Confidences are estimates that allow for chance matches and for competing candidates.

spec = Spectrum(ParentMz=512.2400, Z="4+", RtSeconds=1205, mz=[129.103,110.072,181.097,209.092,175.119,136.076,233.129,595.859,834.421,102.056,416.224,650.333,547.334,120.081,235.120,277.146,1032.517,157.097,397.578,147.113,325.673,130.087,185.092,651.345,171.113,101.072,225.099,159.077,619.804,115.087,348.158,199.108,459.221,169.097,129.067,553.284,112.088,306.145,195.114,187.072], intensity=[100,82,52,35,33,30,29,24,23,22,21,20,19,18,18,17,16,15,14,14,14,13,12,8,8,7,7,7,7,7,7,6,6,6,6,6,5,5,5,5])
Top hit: (-17.03)-QPPYSPHHSPTPSPHGSPR, probability 90%
Molecular formula: C91H128N28O27 | Calculated monoisotopic mass: 2044.9504 Da | Explained intensity: 60% | Source protein: Nuclear factor of activated T-cells, cytoplasmic 1 (NFATC1, O95644) | Taxon: Homo sapiens | Measured neutral mass: 2044.931 Da
Ions assigned: 101.072 = immonium Q | 110.072 = immonium H | 112.088 = immonium R-NH3 | 136.076 = immonium Y | 157.097 = internal-SP-CO | 171.113 = internal-PT-CO | 175.119 = y1 | 181.097 = a2 | 185.092 = internal-SP | 195.114 = internal-PP | 199.108 = internal-PT | 209.092 = b2 | 225.099 = internal-HS | 235.120 = internal-PH | 277.146 = y5^2 | 306.145 = b3 | 325.673 = y6^2 | 348.158 = internal-PYS | 416.224 = y4 | 553.284 = y5 | 619.804 = y12-H2O^2 | 650.333 = y6 | 834.421 = y8 | 1032.517 = y10

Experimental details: Organism of origin: Homo sapiens. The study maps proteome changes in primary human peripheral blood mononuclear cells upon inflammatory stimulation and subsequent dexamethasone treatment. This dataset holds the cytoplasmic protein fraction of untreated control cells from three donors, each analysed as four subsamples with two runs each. Sample conditions: material: peripheral blood mononuclear cells; treatment: untreated control; extract: cytoplasmic proteins; method: LC-MS/MS, Q Exactive. Protease for the digest: trypsin. Fragmentation method: HCD.